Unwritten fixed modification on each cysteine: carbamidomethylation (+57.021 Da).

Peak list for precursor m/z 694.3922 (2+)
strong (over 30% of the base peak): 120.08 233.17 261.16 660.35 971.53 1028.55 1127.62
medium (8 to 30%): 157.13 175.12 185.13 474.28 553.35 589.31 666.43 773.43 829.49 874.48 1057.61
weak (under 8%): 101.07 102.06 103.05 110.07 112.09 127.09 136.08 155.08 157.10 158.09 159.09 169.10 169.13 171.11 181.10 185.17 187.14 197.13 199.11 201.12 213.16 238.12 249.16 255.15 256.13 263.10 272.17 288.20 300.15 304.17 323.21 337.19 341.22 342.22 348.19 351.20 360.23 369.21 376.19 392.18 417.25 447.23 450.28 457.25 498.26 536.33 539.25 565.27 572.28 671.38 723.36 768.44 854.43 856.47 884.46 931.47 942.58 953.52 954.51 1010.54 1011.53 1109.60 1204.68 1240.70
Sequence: FLVGPTIADWLR 99%
Molecular formula: C67H102N16O16; Monoisotopic mass: 1386.7660 Da; Cleavages seen: 11 of 11; From protein: Latex clearing protein (lcp, A0ABY3YU38); Species: Streptomyces rimosus; Observed mass: 1386.770 Da
Marked peaks: immonium R-NH3 (112.09); immonium F (120.08); int(GP-CO) (127.09); int(GP) (155.08); int(VG) (157.10); int(IA-CO) (157.13); y(1)-NH3 (158.09); immonium W (159.09); int(PT-CO) (171.11); y(1) (175.12); int(PT-H2O) (181.10); int(IA) (185.13); int(LV-CO) (185.17); int(PT) (199.11); int(LV) (213.16); a(2) (233.17); int(GPT-H2O) (238.12); int(GPT) (256.13); b(2) (261.16); y(2) (288.20); int(IAD) (300.15); b(3)-H2O (342.22); b(3) (360.23); int(GPTI) (369.21); b(4) (417.25); y(3)-NH3 (457.25); y(3) (474.28); int(PTIAD) (498.26); y(4)-NH3 (572.28); y(4) (589.31); y(5) (660.35); y(6) (773.43); y(7)-H2O (856.47); y(7) (874.48); y(8)-H2O (953.52); y(8)-NH3 (954.51); y(8) (971.53); y(9)-H2O (1010.54); y(9)-NH3 (1011.53); y(9) (1028.55); y(10) (1127.62); y(11) (1240.70)

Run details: The sample comes from Streptomyces rimosus subsp. rimosus. The digest was prepared with trypsin. Which instrument? Q Exactive HF. These are deconvoluted peaks, so an ion of higher charge, the precursor included, can appear at its 1+ m/z.